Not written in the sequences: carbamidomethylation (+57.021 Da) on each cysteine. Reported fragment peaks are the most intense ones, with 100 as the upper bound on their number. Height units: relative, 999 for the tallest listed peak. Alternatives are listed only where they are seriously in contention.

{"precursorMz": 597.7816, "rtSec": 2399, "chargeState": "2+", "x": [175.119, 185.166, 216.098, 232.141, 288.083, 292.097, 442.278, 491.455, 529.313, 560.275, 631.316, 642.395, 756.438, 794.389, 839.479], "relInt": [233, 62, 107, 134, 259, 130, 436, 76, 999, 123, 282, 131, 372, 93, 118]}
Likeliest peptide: SGM[+15.9949]M[+15.9949]NISPIGR 99%
Modified residues: oxidation on M3 and oxidation on M4 | Monoisotopic mass: 1193.5533 Da | Precursor mass error: -3.9 ppm | Backbone bonds with an ion: 7 of 10 | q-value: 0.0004 | Source protein: Phosphomannomutase (PMM1, B8BZK1) | Position in protein: 126-136 | Observed mass: 1193.549 Da | Order taken from the database: S1-M3, P8-I9
Peak identities:
- 175.119: y1 +R
- 232.141: y2 +G
- 442.278: y4 +PI
- 529.313: y5 +S
- 642.395: y6 +I
- 756.438: y7 +N
- 292.097: b3 +SGM[+15.9949]
- 839.479: y8-CH4SO

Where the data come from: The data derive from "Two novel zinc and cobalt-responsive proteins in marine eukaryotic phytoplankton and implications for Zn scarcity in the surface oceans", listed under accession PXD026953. The sample: organism: Thalassiosira pseudonana; strain: CCMP1335; material: whole cells; treatment: cobalt added (no zinc); time: log phase; medium: EDTA-buffered trace metal seawater medium. Protein digestion was performed with trypsin. Instrument for these spectra: Q Exactive.